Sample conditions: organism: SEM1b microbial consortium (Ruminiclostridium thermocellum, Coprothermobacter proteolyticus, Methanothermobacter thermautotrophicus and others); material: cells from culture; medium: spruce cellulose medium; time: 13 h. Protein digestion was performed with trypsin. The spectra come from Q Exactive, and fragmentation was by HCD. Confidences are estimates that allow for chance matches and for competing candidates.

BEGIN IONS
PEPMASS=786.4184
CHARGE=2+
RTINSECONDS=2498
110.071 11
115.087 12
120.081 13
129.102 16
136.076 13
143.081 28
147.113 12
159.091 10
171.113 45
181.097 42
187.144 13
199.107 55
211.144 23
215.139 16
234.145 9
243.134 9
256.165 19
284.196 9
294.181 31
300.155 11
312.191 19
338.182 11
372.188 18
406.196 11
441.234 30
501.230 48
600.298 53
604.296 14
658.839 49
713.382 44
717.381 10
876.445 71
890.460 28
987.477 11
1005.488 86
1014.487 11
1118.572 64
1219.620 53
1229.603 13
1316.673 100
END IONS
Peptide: AALPTIEYLVEN[Ammonia-loss]GAK, probability 0.70
Ions assigned:
  115.09 a2
  129.10 y1-H2O
  136.08 imm(Y)
  143.08 b2
  147.11 y1
  171.11 internal PT-CO
  181.10 internal PT-H2O
  187.14 internal TI-CO
  199.11 internal PT
  211.14 internal LP
  215.14 internal TI
  243.13 internal IE
  256.17 b3
  294.18 internal LPT-H2O
  312.19 internal LPT
  372.19 y4
  406.20 internal IEY
  441.23 internal PTIE
  501.23 y5
  600.30 y6
  604.30 internal PTIEY
  658.84 y12^2
  713.38 y7
  717.38 internal PTIEYL
  876.45 y8
  987.48 y9-H2O
  1005.49 y9
  1118.57 y10
  1219.62 y11
  1316.67 y12